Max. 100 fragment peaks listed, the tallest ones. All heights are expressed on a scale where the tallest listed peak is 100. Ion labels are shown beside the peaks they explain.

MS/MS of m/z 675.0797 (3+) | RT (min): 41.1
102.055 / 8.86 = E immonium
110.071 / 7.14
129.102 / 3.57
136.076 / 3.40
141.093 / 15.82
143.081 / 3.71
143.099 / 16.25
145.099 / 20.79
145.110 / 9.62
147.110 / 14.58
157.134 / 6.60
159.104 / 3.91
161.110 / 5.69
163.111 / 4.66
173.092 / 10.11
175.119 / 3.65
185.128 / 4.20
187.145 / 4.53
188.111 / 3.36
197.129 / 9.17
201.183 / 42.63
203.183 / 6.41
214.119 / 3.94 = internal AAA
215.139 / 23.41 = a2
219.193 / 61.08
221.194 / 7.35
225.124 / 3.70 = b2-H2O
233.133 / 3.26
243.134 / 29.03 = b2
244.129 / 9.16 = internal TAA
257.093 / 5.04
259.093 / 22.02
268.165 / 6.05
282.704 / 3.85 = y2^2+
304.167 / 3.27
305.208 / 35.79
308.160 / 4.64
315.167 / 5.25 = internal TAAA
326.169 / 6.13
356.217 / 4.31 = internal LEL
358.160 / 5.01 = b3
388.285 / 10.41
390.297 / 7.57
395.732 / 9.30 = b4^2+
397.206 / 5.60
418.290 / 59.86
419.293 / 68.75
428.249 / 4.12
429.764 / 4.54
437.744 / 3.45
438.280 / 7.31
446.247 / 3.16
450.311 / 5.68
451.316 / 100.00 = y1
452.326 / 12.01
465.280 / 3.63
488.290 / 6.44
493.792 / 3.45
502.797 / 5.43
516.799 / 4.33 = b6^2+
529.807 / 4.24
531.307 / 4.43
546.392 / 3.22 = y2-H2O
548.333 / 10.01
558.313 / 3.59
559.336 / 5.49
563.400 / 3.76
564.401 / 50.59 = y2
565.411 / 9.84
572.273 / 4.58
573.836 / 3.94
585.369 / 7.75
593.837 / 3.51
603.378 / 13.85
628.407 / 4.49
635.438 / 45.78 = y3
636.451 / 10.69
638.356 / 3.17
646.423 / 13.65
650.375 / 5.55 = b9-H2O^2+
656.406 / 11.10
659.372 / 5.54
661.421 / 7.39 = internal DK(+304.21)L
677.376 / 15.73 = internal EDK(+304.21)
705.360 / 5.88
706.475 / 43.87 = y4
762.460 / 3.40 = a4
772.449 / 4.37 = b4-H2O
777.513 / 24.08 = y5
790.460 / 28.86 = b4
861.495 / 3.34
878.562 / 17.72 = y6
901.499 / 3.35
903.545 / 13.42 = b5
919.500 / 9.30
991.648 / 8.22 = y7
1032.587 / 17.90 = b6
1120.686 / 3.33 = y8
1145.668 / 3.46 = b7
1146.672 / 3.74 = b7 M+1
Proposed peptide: LEDK(+304.21)LELTAAAIK(+304.21) (99%)
Mods: an iTRAQ 8-plex tag on K4 and an iTRAQ 8-plex tag on K13
Molecular formula: C77[13C]14H159N21[15N]2O27
Mass error: -0.7 ppm
Share of listed intensity explained: 42%
Backbone bonds with an ion: 11 of 12
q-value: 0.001
Taxon: Penaeus vannamei
Measured neutral mass: 2022.217 Da
Order not shown by the fragments: L1-E2

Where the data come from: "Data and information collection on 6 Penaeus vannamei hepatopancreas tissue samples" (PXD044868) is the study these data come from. The sample is from Penaeus vannamei. The peptides come from proteins digested with trypsin. The mass spectrometer used for acquisition was Q Exactive HF.